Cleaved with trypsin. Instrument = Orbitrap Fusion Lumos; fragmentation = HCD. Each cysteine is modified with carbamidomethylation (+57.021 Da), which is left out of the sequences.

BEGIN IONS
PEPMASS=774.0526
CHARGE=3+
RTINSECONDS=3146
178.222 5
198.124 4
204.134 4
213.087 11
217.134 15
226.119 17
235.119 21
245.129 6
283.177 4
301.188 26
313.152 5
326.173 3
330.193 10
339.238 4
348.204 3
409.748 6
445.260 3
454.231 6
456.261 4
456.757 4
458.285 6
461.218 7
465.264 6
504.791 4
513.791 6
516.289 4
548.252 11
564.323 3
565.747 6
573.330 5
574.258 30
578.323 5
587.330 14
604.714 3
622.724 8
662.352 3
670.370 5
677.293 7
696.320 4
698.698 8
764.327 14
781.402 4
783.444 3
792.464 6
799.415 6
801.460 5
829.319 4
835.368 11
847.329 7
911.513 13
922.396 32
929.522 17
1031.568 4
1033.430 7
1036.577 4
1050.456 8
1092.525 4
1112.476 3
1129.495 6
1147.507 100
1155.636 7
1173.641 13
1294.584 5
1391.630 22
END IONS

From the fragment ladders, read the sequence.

Precursor m/z 774.0526 at 3+ works out to 2319.136 Da neutral mass.

y ladder, starting at 19.018 for water plus a proton, read from the C-terminus:
y2 204.134: +185.116 = possibly G + K (order not shown)
y3 301.188: +97.054 = P
y4 461.218: +160.030 = C(+57.02)
y5 548.252: +87.034 = S
y6 677.293: +129.041 = E
y7 764.327: +87.034 = S
y8 835.368: +71.041 = A
y9 922.396: +87.028 = S
y10 1050.456: +128.060 = Q
y11 1147.507: +97.051 = P
y12 1294.584: +147.077 = F
y13 1391.630: +97.046 = P
Step from the last y ion to MH+: 928.51 = a stretch that the mass alone does not identify

b ladder from the N-terminus, baseline proton = 1.007:
b2 235.119: +234.112 = possibly A + Y, or F + S, or H + P (order not shown)
b3 348.204: +113.085 = L/I
b(n) 801.460: +453.256 = a stretch that the mass alone does not identify
b(n) 929.522: +128.062 = Q
b(n) 1173.641: +244.119 = possibly F + P, or L/I + M (order not shown)

That gives {234.112}L{453.256}QPFPQSASESCP{185.116}; these steps do not settle the rest. Any L could be I.

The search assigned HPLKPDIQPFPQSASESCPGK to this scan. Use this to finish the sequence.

Gap 234.112 -> HP (234.112)
Gap 453.256 -> KPDI (453.259)
Gap 185.116 -> GK (185.116)
The whole peptide comes to 2319.132 Da, against 2319.136 measured.

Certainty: 99%
Fragment ions:
204.134,y(2)
301.188,y(3)
461.218,y(4)
548.252,y(5)
677.293,y(6)
764.327,y(7)
835.368,y(8)
922.396,y(9)
1050.456,y(10)
1147.507,y(11)
574.258,y(11)++
1294.584,y(12)
1391.630,y(13)
696.320,y(13)++
235.119,b(2)
348.204,b(3)
801.460,b(7)
929.522,b(8)
465.264,b(8)++
513.791,b(9)++
1173.641,b(10)
587.330,b(10)++
283.177,y(3)-H2O
1033.430,y(10)-NH3
1129.495,y(11)-H2O
565.747,y(11)-NH3++
330.193,b(3)-H2O
458.285,b(4)-H2O
670.370,b(6)-H2O
911.513,b(8)-H2O
456.261,b(8)-H2O++
504.791,b(9)-H2O++
1155.636,b(10)-H2O
578.323,b(10)-H2O++
198.124,int. QP-CO
213.087,int. PD
217.134,int. PF-CO
226.119,int. QP
245.129,int. PF
313.152,int. PQS
326.173,int. PDI
339.238,int. PLK
454.231,int. PDIQ